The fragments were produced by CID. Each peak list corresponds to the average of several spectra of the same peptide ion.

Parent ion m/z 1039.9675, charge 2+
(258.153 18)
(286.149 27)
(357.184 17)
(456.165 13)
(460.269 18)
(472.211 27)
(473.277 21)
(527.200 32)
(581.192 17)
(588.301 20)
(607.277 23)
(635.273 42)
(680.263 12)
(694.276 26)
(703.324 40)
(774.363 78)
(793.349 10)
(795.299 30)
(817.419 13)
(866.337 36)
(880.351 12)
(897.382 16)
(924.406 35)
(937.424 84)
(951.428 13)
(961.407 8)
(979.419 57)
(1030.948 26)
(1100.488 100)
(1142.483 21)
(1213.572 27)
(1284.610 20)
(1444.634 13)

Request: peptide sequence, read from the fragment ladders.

Precursor m/z 1039.9675 at 2+ works out to 2077.920 Da neutral mass.

Here is the y series, read from the C-terminus and starting from water plus a proton (19.018):
y(n) 473.277: +454.259 = a gap (residues unknown)
y(n) 588.301: +115.024 = D
y(n) 703.324: +115.023 = D
y(n) 774.363: +71.039 = A
y(n) 937.424: +163.061 = Y
y(n) 1100.488: +163.064 = Y
y(n) 1213.572: +113.084 = L/I
y(n) 1284.610: +71.038 = A
y(n) 1444.634: +160.024 = perhaps C + G (order unknown)
From the final y ion to the full peptide (MH+): 634.29 = a gap (residues unknown)

b series, N-terminal end first, starting from the mass of a proton (1.007):
b2 286.149: +285.142 = perhaps E + R, or V + W (order unknown)
b3 357.184: +71.035 = A
b4 472.211: +115.027 = D
b5 635.273: +163.062 = Y
b(n) 795.299: +160.026 = perhaps C + G (order unknown)
b(n) 866.337: +71.038 = A
b(n) 979.419: +113.082 = L/I
b(n) 1142.483: +163.064 = Y

These steps get as far as [285.142 Da]ADY[160.026 Da]ALYYADD[454.259 Da], leaving the gaps open. Any L could be I.

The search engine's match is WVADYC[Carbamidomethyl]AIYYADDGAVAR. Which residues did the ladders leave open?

- WV: calculated 285.148, observed 285.142
- C[Carbamidomethyl]: calculated 160.031, observed 160.026
- GAVAR: calculated 454.265, observed 454.259
Peptide mass: 2077.920 Da (calculated).

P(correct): 98%
Fragment annotation: 473.277 -> y5; 588.301 -> y6 +D; 703.324 -> y7 +D; 774.363 -> y8 +A; 937.424 -> y9 +Y; 1100.488 -> y10 +Y; 1213.572 -> y11 +I; 1284.610 -> y12 +A; 1444.634 -> y13 +C[Carbamidomethyl]; 897.382 -> y16²⁺ +ADY; 286.149 -> b2 +WV; 357.184 -> b3 +A; 472.211 -> b4 +D; 635.273 -> b5 +Y; 795.299 -> b6 +C[Carbamidomethyl]; 866.337 -> b7 +A; 979.419 -> b8 +I; 1142.483 -> b9 +Y; 961.407 -> b8-H2O; 258.153 -> a2; 607.277 -> a5; 951.428 -> a8; 1030.948 -> p-H2O²⁺